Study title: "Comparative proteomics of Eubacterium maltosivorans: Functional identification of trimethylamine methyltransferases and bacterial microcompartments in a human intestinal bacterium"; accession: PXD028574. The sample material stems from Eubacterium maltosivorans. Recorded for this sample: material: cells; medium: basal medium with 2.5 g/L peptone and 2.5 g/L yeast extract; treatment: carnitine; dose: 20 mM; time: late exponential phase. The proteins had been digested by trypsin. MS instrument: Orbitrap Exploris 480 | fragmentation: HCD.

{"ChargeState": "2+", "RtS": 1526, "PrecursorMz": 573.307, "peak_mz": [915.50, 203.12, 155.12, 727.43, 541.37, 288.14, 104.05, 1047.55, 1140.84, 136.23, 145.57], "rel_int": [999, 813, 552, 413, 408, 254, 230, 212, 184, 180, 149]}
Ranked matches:
1. VMGMGEPALLK - 0.90
PTMs: none | Formula: C50H88N12O14S2 | Explained intensity: 71% | Backbone bonds with an ion: 4 of 10 | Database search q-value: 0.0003 | Source protein: Aminotransferase (CPZ25_014140, A0A4P9CA57) | Organism: Eubacterium maltosivorans | Neutral mass: 1144.599 Da | Residues whose order the peaks leave open: V1-M2, G5-E6, P7-K11
Marked peaks: y(5) 541.37, y(7) 727.43, y(9) 915.50, b(3) 288.14, a(2) 203.12, imm(M) 104.05